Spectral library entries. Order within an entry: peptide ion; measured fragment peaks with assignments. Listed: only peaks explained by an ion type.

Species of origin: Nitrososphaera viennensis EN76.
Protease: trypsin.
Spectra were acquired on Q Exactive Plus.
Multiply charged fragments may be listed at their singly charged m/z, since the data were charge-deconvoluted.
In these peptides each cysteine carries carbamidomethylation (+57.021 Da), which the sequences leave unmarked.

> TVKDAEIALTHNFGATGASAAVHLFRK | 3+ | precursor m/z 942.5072
201.123,27% b2
244.129,14% internal-KD
303.212,5% y2
315.168,7% internal-KDA
316.114,4% internal-DAE
444.250,14% b4
450.282,9% y3
515.283,22% b5
563.368,16% y4
629.349,7% y12^2
644.323,19% b6
647.345,10% b12^2
700.424,48% y5
749.390,4% b14^2
757.408,4% b7
799.494,6% y6
828.446,13% b8
870.533,23% y7
899.472,4% b18^2
1028.599,42% y9
1042.568,6% b10
1099.640,7% y10
1156.114,22% y22^2
1240.628,5% y24-NH3^2
1249.158,40% y24^2
1257.699,51% y12
1328.724,7% y13
1385.764,60% y14
1532.831,21% y15
1646.898,13% y16
1783.936,49% y17
1884.994,50% y18
2069.106,66% y20
2182.184,22% y21
2382.262,57% y23
2497.285,77% y24
2625.393,100% y25
Conf.: 99%